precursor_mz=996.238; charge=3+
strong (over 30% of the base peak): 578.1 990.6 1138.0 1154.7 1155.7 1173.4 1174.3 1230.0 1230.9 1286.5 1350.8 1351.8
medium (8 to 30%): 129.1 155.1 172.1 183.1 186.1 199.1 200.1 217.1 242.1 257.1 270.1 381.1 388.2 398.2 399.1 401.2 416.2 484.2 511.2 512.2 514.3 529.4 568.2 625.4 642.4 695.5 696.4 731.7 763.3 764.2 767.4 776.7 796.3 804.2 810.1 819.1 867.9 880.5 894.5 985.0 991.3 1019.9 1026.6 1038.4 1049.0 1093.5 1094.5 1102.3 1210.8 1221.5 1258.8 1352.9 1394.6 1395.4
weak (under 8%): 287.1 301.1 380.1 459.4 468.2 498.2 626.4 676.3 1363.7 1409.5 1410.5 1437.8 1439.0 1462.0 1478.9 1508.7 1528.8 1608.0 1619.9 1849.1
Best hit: QASEILAAQNLLQKQPVPLEQVEALKK
Confidence: very strong
Modified residues: none
Calculated monoisotopic mass: 2985.6863 Da
Backbone bonds with an ion: 15 of 26
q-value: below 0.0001
Species: Mus musculus
Measured neutral mass: 2985.692 Da
Residues the ladder does not order: Q1-A2, L11-Q13, P16-V17, P18-E23, L25-K27
Labelled peaks: 129.1 y1-H2O | 172.1 a2 | 183.1 b2-NH3 | 200.1 b2 | 257.1 y2-H2O | 270.1 b3-NH3 | 287.1 b3 | 388.2 y3 | 398.2 b4-H2O | 399.1 b4-NH3 | 416.2 b4 | 459.4 y4 | 511.2 b5-H2O | 512.2 b5-NH3 | 529.4 b5 or y9²⁺ | 578.1 y10²⁺ | 625.4 b6-NH3 | 626.4 b6-NH3 13C | 642.4 b6 | 676.3 y12²⁺ | 695.5 b7-H2O | 696.4 b7-NH3 | 767.4 b8-NH3 | 804.2 y14²⁺ | 810.1 b15-H2O²⁺ | 819.1 b15²⁺ | 867.9 y15²⁺ or b16²⁺ | 894.5 b9-H2O | 990.6 parent-H2O³⁺ | 1026.6 b10 | 1038.4 y18²⁺ | 1102.3 y19²⁺ | 1138.0 y20²⁺ | 1154.7 y10 | 1155.7 y10 13C | 1173.4 y21²⁺ | 1230.0 y22²⁺ | 1286.5 y23²⁺ | 1350.8 y12 | 1351.8 y12 13C | 1363.7 b13-NH3 | 1394.6 y25²⁺ | 1462.0 y13-NH3 | 1478.9 y13 | 1508.7 b14 | 1619.9 b15-NH3

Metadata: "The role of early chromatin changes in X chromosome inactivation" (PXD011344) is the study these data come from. The sample material stems from Mus musculus. The sample: strain: TX1072 female embryonic stem cell line or derived clone; material: embryonic stem cell nuclear extract; extract: anti-FLAG immunoprecipitation, on-bead digest. Protease for the digest: trypsin. Data were collected with HCD fragmentation on Orbitrap Fusion. The fragment scans are low resolution (about ±0.5 m/z).